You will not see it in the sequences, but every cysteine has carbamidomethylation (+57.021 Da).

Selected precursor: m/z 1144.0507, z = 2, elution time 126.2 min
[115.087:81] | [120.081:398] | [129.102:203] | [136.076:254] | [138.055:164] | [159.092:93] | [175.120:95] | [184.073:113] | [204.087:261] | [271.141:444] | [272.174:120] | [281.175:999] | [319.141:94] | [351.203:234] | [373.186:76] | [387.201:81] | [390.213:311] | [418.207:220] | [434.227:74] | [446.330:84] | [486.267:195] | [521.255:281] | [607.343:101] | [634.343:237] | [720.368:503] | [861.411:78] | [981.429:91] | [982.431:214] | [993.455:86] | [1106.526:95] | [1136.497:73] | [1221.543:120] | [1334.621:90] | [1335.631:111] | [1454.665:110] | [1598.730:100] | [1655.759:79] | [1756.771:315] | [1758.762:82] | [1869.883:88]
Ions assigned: 120.081 [imm. F], 129.102 [a2], 136.076 [imm. Y], 271.141 [b3], 319.141 [int. GNF], 390.213 [a4], 418.207 [b4], 434.227 [y4], 521.255 [y5], 634.343 [y6], 1106.526 [y10], 1221.543 [y11], 1334.621 [y12], 1335.631 [y12 isotope], 1598.730 [y14], 1655.759 [y15], 1869.883 [y17]
Candidate peptides:
1) VGNFITGTYLDEEDVLSAESK (confidence 99%)
Modified residues: none
Theoretical neutral mass: 2286.0903 Da
Mass error: -1.5 ppm
Intensity explained: 43%
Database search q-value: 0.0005
From protein: PsbP C-terminal domain-containing protein (D9Q98_007527, A0A9D4TLJ6)
Neutral mass: 2286.087 Da
Order taken from the database: V1-N3, I5-T6, T8-Y9, E12-V15, A18-K21

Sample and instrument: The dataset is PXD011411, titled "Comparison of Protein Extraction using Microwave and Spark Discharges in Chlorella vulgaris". The sample material stems from Chlorella vulgaris. Pellets bead-homogenised in TRIS/NaCl/TCEP buffer with CHAPS rinse; acetone precipitation, TCEP reduction, iodoacetamide alkylation, trypsin digestion, C18 stage-tip desalting; nano-LC reversed-phase C18 245 min gradient on Q Exactive, DDA Top10 HCD, label-free. Experimental condition: material: whole cells; treatment: spark discharge; extract: pellet; time: directly processed. Protease: trypsin. The mass spectrometer used was Q Exactive, with HCD as the fragmentation method.